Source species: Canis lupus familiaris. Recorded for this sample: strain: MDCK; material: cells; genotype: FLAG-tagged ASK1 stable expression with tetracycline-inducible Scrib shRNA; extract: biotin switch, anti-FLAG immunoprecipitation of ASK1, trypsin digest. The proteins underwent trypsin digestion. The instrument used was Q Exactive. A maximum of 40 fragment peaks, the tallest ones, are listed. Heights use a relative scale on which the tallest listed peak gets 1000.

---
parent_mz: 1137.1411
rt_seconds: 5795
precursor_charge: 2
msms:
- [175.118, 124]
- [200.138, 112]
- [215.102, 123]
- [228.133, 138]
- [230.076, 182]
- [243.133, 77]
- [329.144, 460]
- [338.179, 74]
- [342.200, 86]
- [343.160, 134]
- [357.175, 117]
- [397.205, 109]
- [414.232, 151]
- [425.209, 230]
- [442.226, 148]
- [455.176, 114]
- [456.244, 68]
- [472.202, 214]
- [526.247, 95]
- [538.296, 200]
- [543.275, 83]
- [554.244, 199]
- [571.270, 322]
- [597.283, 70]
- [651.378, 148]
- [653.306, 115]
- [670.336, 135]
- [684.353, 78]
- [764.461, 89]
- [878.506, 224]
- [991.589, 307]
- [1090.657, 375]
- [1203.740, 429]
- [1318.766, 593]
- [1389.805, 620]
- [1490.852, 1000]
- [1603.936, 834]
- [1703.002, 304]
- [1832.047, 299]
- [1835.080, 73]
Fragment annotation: 175.118 y1, 200.138 internal-NI-CO, 215.102 b2, 228.133 internal-NI, 230.076 internal-DN, 243.133 internal-IE, 329.144 b3, 338.179 y2, 342.200 internal-IEV, 343.160 internal-DNI, 357.175 internal-NIE, 414.232 a4, 425.209 y3, 442.226 b4, 456.244 internal-NIEV, 472.202 internal-DNIE, 538.296 y4, 543.275 a5, 554.244 b5-NH3, 571.270 b5, 651.378 y5, 653.306 b6-NH3, 670.336 b6, 764.461 y6, 878.506 y7, 991.589 y8, 1090.657 y9, 1203.740 y10, 1318.766 y11, 1389.805 y12, 1490.852 y13, 1603.936 y14, 1703.002 y15, 1832.047 y16
Peptide candidates:
* VDNIEVLTADIVINLLLSYR [secure, 99%]
Mods: none; Formula: C103H173N25O32; Calculated monoisotopic mass: 2272.2678 Da; Cleavages seen: 18 of 19; From protein: mitogen-activated protein kinase kinase kinase (MAP3K5, A0A8C0M897); Protein's organism: Canis lupus; Observed mass: 2272.268 Da; Order not shown by the fragments: V1-D2